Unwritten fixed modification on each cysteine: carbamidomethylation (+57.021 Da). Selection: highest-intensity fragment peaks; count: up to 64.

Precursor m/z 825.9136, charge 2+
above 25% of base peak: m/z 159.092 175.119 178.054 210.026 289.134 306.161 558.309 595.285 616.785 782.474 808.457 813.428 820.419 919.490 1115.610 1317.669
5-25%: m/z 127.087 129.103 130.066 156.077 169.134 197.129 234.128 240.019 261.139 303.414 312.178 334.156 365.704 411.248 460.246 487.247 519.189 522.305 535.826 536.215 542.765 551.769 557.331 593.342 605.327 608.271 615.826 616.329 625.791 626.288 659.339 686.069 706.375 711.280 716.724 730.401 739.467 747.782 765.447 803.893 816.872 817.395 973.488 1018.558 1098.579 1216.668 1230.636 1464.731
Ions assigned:
1115.610	y10+
558.309	y10++
306.161	a2+
820.419	y7+
175.119	y1+
919.490	y8+
1317.669	y12+
159.092	Imm-W
334.156	b2+
312.178	y2+
706.375	y6+
605.327	y5+
817.395	precursor-NH3++
197.129	int(PV)
1230.636	y11+
169.134	int(PV-CO)
1098.579	y10-NH3+
1018.558	y9+
659.339	y12++
411.248	y3+
536.215	b4+
1464.731	y13+
460.246	y8++
615.826	y11++
Shortlist: {"WFSDPVVNTGHVHR": 0.99}
Precursor error: +3.9 ppm
Matched intensity: 43%
Backbone bonds with an ion: 12 of 13
From protein: Multicopper oxidase (NITINOP_1014, A0A0S4KPR2)
Protein positions: 1098-1111
Observed mass: 1649.813 Da
Stretches of unproven order: G10-H11

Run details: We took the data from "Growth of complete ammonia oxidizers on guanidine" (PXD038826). The sample was obtained from Candidatus Nitrospira inopinata. Peptides were generated by digestion with trypsin. Data were collected with HCD fragmentation on Q Exactive HF.